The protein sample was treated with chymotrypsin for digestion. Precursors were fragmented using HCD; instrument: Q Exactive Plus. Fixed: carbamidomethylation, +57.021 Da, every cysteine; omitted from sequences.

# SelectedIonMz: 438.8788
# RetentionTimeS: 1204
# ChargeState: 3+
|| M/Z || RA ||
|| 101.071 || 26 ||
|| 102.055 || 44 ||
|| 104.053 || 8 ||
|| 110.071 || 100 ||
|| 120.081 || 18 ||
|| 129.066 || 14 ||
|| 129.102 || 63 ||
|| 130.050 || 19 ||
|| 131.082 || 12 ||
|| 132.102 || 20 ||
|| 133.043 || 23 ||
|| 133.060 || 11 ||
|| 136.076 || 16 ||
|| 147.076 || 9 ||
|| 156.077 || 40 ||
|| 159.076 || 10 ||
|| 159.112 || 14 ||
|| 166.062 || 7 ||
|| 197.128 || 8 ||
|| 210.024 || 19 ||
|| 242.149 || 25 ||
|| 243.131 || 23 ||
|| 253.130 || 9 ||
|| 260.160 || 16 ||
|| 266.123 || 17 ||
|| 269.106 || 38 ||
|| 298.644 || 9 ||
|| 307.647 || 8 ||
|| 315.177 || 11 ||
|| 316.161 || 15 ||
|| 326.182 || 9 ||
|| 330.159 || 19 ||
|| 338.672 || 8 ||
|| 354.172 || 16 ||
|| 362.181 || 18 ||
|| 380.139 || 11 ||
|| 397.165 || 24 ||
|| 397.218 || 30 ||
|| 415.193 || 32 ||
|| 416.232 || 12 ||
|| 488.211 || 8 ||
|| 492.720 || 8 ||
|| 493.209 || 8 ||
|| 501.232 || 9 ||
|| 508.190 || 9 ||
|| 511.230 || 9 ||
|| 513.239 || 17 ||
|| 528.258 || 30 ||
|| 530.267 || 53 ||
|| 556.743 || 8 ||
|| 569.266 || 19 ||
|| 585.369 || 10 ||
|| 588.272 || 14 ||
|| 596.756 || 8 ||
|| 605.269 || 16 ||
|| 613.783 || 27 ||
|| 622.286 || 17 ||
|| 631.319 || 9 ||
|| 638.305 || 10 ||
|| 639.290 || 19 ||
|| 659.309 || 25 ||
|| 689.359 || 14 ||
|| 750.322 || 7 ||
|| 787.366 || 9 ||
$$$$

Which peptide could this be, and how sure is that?
#1 ASRTNEQMHQL (prob. 0.99)

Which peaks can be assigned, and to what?
y1 = 132.102, y2 = 260.160, y3 = 397.218, y4 = 528.258, b2 = 159.076, b3 = 315.177, b5 = 530.267, b6 = 659.309, b6^2 = 330.159, b7 = 787.366, y2-18 = 242.149, y2-17 = 243.131, y4-17 = 511.230, y5-17 = 639.290, y10-17^2 = 613.783, b5-17 = 513.239, a2 = 131.082, a6 = 631.319, internal QMH = 397.165, imm Q = 101.071, imm E = 102.055, imm M = 104.053, imm H = 110.071

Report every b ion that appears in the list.
b2, b3, b5, b6 and b7.